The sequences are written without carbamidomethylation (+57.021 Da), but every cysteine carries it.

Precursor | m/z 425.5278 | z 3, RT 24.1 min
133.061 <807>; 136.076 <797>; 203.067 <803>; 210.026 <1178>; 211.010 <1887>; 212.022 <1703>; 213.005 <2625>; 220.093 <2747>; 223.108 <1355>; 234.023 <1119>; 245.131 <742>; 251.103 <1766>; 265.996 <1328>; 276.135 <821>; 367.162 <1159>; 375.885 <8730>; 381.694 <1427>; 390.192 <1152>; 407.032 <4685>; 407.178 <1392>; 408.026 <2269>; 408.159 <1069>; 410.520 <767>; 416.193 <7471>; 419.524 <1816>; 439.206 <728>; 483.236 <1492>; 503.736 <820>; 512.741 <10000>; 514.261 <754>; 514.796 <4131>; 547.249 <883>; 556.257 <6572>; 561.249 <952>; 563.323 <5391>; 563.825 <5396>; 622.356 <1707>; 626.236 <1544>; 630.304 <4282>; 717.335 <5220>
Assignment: YSFDTFTHEK - 99%
Modified residues: none
Backbone bonds with an ion: 5 of 9
Measured neutral mass: 1273.562 Da
Residues the ladder does not order: T5-F6, T7-K10
Labelled peaks:
136.076 → imm(Y)
223.108 → a2
251.103 → b2
381.694 → y6++
419.524 → p-H2O+++
439.206 → y7++
503.736 → y8-H2O++
512.741 → y8++
514.261 → y4
547.249 → y9-H2O++
556.257 → y9++

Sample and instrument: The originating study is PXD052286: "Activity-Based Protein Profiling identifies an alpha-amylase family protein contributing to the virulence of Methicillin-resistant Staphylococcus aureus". The sample material stems from Staphylococcus aureus. Recorded for this sample: strain: USA300 JE2; material: cells; medium: tryptic soy agar with 100 mM MgCl2; time: 24 h growth; extract: streptavidin enrichment of probe-labelled proteins. Protease: trypsin. Mass spectrometer: LTQ Orbitrap. Fragmentation method: CID.